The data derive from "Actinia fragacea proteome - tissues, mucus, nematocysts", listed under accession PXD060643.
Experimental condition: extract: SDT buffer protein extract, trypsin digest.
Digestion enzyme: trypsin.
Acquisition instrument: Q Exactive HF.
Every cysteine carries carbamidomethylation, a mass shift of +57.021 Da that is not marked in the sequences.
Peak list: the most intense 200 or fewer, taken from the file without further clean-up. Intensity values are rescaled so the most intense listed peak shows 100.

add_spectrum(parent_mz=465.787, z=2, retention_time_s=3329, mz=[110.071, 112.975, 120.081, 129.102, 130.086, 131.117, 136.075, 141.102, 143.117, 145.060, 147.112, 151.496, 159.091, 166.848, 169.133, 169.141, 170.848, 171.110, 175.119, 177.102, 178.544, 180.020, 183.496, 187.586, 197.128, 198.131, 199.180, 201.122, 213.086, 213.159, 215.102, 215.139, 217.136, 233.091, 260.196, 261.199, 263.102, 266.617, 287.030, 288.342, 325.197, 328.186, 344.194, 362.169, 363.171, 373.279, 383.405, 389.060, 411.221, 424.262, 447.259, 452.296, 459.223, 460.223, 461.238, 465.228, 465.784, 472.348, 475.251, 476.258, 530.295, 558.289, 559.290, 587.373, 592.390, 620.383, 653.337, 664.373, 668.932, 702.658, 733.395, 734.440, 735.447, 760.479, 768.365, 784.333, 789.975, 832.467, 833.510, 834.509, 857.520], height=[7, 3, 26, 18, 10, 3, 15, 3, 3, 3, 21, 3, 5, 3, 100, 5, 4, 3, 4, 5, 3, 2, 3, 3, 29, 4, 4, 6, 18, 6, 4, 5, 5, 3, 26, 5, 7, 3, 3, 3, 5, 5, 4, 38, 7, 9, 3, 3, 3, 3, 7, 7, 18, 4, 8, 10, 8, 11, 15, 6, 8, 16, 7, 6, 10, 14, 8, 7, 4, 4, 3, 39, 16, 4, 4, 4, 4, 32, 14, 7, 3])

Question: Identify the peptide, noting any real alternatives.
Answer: PVFDVILK, 99%

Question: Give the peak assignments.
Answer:
ion	m/z
y(1)	147.112
y(2)	260.196
y(3)	373.279
y(4)	472.348
y(5)	587.373
y(6)	734.440
y(7)	833.510
b(2)	197.128
b(3)	344.194
b(4)	459.223
b(5)	558.289
y(1)-H2O	129.102
y(1)-NH3	130.086
a(2)	169.133
a(5)	530.295
parent++	465.784
internal VI	213.159
internal DV	215.102
internal FD	263.102
internal DVI	328.186
internal VFD	362.169
internal VFDV	461.238
internal FDVI	475.251
Imm-F	120.081
b(2) isotope	198.131
y(2) isotope	261.199
internal VFD isotope	363.171
b(4) isotope	460.223
internal FDVI isotope	476.258
b(5) isotope	559.290
y(6) isotope	735.447
y(7) isotope	834.509

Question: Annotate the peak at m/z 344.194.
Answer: The m/z 344.194 peak is b(3), meaning the first 3 residues (PVF), charge 1+.